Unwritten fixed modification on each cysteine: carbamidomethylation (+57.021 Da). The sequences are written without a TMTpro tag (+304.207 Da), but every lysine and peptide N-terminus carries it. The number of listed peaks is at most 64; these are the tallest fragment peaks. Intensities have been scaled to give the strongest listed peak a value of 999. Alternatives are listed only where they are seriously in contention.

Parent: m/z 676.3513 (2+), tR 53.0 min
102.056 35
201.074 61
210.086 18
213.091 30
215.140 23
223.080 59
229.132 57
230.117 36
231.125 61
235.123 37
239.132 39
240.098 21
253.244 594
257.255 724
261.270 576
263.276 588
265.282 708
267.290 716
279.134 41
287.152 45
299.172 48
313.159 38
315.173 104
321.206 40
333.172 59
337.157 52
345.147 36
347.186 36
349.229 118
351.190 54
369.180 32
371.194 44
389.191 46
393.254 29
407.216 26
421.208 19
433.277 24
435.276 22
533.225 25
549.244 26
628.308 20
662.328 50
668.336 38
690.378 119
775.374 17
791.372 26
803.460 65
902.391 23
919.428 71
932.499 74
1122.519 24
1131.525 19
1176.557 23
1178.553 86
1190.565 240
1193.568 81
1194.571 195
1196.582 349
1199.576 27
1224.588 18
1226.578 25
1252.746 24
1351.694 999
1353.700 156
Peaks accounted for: 549.24 y4, 662.33 y5 +I, 791.37 y6 +E, 919.43 y7 +Q, 433.28 b1 +Q, 690.38 b3 +QE, 803.46 b4 +I, 932.50 b5 +E, 1351.69 precursor, 102.06 Imm-E
Proposed sequence: QQEIEMNR, strong
Mods: only the fixed ones; Calculated mass: 1350.6886 Da; Intensity explained: 18%; Cleavages seen: 5 of 7; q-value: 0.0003; Observed mass: 1350.688 Da; Order not shown by the fragments: M6-R8

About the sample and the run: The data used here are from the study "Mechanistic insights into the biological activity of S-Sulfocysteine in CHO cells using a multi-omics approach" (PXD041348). This one is from Cricetulus griseus. Experimental condition: run type: fraction series; strain: CHO-K1 GS; material: cells; extract: tryptic peptides, high pH reversed-phase fraction; fraction: fraction 1. Protease used: trypsin. Source instrument: timsTOF Pro.